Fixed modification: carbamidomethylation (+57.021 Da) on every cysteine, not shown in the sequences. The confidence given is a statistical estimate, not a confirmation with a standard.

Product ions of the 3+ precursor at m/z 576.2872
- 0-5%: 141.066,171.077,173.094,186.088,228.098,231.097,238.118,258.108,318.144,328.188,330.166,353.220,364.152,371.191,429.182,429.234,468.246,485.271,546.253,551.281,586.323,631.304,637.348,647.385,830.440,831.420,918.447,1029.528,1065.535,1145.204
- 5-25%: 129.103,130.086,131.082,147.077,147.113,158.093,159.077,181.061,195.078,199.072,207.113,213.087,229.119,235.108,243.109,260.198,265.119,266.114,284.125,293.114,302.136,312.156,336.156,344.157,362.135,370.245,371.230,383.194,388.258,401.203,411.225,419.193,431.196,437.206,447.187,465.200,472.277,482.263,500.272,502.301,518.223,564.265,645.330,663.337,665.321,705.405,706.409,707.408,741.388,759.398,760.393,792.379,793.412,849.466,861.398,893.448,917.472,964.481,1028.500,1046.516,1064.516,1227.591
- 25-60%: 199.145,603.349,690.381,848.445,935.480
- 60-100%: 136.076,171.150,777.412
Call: VVETAYESASSTNQLK
ID confidence: 0.99
Also possible: none in contention
Elemental formula: C73H119N19O29
Mass error: -1.4 ppm
Share of listed intensity explained: 78%
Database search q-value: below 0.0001
Source protein: NECAP PHear domain-containing protein (FUG_LOCUS18803, A0A2H3H3D1)
Position in protein: 61-76
Precursor neutral mass: 1725.840 Da
Interpreted peaks: {"777.412": "y7", "171.150": "a2", "136.076": "Imm-Y", "690.381": "y6", "935.480": "y9", "603.349": "y5", "199.145": "b2", "848.445": "y8", "482.263": "b5-H2O", "500.272": "b5", "284.125": "int(ETA-H2O)", "502.301": "y4", "293.114": "int(YE)", "131.082": "int(SA-CO)", "147.113": "y1", "371.230": "y3-NH3", "302.136": "int(ETA)", "213.087": "int(ET-H2O)", "917.472": "y9-H2O", "336.156": "int(TAY)", "663.337": "b6", "312.156": "int(VET-H2O)", "344.157": "int(TNQ)", "401.203": "int(VETA)", "1064.516": "y10", "243.109": "int(NQ)", "1046.516": "y10-H2O", "159.077": "int(SA)", "411.225": "b4-H2O", "760.393": "y7-NH3", "388.258": "y3", "465.200": "int(ETAY)", "861.398": "b8-H2O", "207.113": "int(AY-CO)", "759.398": "y7-H2O", "129.103": "y1-H2O", "645.330": "b6-H2O", "370.245": "y3-H2O", "229.119": "int(VE)", "1227.591": "y11", "130.086": "y1-NH3", "260.198": "y2", "792.379": "b7", "472.277": "a5", "265.119": "int(YE-CO)", "235.108": "int(AY)", "830.440": "y8-H2O", "173.094": "int(TA)", "468.246": "y9(2+)", "328.188": "b3", "485.271": "y4-NH3", "141.066": "int(SA-H2O)", "231.097": "int(ET)", "429.234": "b4", "330.166": "int(VET)", "586.323": "y5-NH3", "831.420": "y8-NH3", "318.144": "int(TAY-H2O)", "364.152": "int(AYE)", "918.447": "y9-NH3"}

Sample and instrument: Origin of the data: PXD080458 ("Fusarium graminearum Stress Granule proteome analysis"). The sample was taken from Fusarium graminearum. Sample conditions: extract: stress granule-enriched fraction. Proteins were proteolysed with trypsin. MS instrument: Q Exactive.